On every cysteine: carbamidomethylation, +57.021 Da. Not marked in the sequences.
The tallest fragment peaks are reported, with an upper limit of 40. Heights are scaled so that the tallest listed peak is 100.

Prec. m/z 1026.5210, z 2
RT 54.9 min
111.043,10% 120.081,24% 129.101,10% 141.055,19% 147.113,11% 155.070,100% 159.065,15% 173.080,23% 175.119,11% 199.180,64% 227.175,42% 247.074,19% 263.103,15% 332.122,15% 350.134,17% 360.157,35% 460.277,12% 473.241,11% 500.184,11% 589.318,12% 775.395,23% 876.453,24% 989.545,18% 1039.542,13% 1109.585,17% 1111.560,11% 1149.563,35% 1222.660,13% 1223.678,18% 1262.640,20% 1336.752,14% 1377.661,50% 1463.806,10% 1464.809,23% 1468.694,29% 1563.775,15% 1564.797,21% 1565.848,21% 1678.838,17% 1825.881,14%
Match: LIFDSVDLCLTWEALEK, high, 99%
Formula: C94H146N20O29S
Theoretical neutral mass: 2051.0285 Da
Bond coverage: 11 of 16
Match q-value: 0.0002
Precursor neutral mass: 2051.027 Da
Fragment ions: 120.081: F immonium, 129.101: y1-H2O, 147.113: y1, 199.180: a2, 227.175: b2, 263.103: internal FD, 332.122: internal FDS-H2O, 350.134: internal FDS, 460.277: y4, 589.318: y5, 775.395: y6, 876.453: y7, 989.545: y8, 1149.563: y9, 1262.640: y10, 1377.661: y11, 1563.775: y13, 1825.881: y15

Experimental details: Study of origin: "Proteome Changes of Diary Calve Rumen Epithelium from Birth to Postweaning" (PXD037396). Sampled organism(s): Bos taurus. Digestion protease: trypsin. Instrument: Q Exactive HF; fragmentation: HCD.